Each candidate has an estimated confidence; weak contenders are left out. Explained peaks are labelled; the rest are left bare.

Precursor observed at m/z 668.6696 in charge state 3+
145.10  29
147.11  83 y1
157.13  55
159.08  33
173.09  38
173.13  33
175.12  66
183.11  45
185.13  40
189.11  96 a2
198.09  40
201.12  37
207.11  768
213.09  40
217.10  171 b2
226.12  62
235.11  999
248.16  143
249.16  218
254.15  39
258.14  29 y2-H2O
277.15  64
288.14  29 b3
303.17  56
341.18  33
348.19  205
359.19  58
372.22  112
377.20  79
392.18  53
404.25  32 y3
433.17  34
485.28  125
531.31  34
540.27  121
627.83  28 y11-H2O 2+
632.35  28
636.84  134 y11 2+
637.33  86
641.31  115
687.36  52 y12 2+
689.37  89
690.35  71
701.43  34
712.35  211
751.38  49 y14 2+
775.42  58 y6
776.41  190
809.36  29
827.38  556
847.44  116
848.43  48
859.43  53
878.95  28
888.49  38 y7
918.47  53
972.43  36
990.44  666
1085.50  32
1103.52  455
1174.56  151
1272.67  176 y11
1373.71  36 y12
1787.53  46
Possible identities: {"LCASGAGATPDTAIEEIKEK": 0.90}
Precursor mass error: -0.6 ppm | Intensity explained: 13% | Order not fixed by the main ion series: L1-C2, S4-A6, G7-A8, P10-A13, E15-I17, K18-E19
Likely interfering peptide: YALYDATYETK/2 at m/z 669.32, with b2 235.11, y2 248.16, b3 348.19, y3 377.20, y4 540.27, y5 641.31, y6 712.35, y7 827.38, y8 990.44, y9 1103.52, y10 1174.56

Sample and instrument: Sample from Homo sapiens. Experimental condition: strain: HEK293; material: cell lysate; extract: GFP-Trap affinity pull-down. Proteolytic enzyme: trypsin. Spectra from Q Exactive HF-X, fragmentation method HCD.